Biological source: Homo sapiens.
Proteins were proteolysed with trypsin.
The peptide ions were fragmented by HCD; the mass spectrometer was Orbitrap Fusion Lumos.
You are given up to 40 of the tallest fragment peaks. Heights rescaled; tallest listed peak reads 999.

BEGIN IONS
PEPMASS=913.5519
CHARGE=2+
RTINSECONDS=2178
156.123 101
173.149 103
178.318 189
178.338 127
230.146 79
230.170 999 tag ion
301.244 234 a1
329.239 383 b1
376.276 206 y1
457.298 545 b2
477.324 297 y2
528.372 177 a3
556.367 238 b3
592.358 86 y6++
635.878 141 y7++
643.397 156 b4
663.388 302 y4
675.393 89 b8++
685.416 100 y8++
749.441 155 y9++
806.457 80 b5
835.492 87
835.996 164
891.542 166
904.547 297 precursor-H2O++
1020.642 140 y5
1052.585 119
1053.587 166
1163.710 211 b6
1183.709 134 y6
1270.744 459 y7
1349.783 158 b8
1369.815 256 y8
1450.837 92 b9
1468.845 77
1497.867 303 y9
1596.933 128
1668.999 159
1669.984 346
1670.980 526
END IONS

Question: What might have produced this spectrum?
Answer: [+229.1629]-VQVSYK[+229.1629]GETK[+229.1629] 99%

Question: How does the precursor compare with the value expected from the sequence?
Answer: The error is -1.4 ppm relative to the theoretical m/z of 913.5532.